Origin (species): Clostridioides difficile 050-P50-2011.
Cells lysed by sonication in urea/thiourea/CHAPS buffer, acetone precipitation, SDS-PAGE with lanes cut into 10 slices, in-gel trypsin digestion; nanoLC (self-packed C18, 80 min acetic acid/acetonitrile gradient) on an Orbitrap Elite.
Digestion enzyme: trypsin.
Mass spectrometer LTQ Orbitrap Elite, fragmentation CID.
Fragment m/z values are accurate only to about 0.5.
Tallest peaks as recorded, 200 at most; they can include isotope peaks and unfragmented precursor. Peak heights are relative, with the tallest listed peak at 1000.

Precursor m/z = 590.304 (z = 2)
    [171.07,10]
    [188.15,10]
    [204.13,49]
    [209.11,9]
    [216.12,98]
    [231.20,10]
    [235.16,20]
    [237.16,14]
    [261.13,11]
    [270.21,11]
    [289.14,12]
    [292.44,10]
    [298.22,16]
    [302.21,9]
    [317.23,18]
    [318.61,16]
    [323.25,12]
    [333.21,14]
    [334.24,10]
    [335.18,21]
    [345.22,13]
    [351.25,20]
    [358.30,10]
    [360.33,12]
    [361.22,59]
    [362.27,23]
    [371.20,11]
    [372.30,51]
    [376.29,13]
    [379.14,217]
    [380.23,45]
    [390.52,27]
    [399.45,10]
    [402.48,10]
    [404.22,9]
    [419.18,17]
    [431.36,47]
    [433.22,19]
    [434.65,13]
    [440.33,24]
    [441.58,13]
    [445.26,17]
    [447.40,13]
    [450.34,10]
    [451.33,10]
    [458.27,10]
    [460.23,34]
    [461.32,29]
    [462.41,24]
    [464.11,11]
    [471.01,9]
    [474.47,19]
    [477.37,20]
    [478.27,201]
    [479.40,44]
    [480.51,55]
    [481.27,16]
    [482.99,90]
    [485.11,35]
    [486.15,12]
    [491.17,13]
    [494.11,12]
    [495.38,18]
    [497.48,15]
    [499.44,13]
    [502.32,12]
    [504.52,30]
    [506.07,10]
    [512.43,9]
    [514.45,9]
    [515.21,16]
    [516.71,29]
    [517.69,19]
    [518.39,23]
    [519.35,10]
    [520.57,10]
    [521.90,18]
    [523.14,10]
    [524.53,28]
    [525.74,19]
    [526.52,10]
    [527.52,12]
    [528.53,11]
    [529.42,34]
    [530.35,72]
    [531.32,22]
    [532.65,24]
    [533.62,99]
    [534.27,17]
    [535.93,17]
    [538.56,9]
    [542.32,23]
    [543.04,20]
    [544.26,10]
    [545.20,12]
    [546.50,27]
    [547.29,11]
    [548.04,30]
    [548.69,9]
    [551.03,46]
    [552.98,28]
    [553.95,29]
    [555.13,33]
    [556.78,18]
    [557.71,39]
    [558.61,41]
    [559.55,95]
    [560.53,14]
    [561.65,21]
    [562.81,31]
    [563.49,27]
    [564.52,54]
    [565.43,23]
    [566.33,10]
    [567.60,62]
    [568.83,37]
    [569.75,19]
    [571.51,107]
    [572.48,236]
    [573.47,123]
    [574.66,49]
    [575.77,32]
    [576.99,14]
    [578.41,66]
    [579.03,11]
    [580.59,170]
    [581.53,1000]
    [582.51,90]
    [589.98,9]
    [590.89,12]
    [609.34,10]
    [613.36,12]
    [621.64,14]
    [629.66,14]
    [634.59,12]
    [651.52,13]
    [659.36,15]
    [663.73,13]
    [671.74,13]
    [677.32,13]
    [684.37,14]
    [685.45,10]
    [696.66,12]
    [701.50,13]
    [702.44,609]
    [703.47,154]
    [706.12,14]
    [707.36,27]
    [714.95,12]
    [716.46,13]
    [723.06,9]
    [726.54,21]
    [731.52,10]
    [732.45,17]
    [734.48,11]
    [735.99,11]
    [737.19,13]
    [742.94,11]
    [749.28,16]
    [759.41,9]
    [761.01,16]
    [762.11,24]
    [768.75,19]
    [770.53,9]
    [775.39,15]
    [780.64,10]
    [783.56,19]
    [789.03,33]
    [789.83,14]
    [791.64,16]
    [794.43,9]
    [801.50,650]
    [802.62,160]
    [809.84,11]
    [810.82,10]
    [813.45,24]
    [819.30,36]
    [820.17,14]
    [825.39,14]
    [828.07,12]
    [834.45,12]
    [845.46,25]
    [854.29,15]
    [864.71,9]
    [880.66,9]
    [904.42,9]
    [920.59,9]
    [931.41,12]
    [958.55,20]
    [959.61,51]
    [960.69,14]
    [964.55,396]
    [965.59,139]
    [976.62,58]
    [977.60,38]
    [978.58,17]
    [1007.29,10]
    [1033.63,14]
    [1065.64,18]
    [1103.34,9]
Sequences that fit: {"NTYVNGVDIGK": "99%"}
PTMs: none; Elemental formula: C51H82N14O18; Calculated monoisotopic mass: 1178.5932 Da; Explained intensity: 51%; Bonds covered: 5 of 10; Source protein: Hydrolase (SAMEA1402366_00732, A0AB74R0J5); Residues: 38-48; Residues the ladder does not order: N5-I9, G10-K11
Peak labels: 204.13 [y2], 216.12 [b2], 351.25 [a3], 361.22 [b3-H2O], 379.14 [b3], 380.23 [b3 isotope], 460.23 [b4-H2O], 478.27 [b4], 479.40 [b4 isotope], 482.99 [y9++], 533.62 [y10++], 581.53 [precursor-H2O++], 702.44 [y7], 703.47 [y7 isotope], 801.50 [y8], 802.62 [y8 isotope], 845.46 [b8-H2O], 964.55 [y9], 965.59 [y9 isotope], 976.62 [b9], 977.60 [b9 isotope]